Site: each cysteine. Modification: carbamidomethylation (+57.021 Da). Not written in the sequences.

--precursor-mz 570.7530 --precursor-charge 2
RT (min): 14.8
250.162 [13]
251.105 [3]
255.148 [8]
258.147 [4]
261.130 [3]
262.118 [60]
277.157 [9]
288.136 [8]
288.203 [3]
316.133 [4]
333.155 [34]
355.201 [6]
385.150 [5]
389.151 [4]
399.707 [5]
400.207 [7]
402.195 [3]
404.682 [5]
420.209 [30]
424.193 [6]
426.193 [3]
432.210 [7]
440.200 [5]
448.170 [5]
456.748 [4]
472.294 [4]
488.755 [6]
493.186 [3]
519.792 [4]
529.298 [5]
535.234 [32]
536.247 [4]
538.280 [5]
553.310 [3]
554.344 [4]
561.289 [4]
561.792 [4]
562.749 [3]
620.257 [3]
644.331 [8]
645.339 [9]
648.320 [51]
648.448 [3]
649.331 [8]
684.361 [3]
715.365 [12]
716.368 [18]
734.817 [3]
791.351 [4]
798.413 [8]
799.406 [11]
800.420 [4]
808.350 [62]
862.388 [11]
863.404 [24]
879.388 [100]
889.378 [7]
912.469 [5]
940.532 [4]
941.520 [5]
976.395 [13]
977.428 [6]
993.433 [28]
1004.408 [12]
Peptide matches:
#1 FNACLDSGEK, very high, 99%
Molecular formula: C47H73N13O18S
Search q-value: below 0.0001
Residues the ladder does not order: S7-K10
Peak assignments:
258.147  y2-H2O
262.118  b2
316.133  b3-NH3
333.155  b3
389.151  int CLD
402.195  y4-H2O
404.682  y7²⁺
420.209  y4
440.200  y8²⁺
493.186  b4
535.234  y5
648.320  y6
808.350  y7
879.388  y8
993.433  y9

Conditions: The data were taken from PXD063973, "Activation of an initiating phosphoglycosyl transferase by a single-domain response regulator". The sample material stems from Myxococcus xanthus DK 1622. The sample: strain: DK1622 background; material: cells. Protease for the digest: trypsin. MS instrument: Orbitrap Exploris 480 | fragmentation: HCD.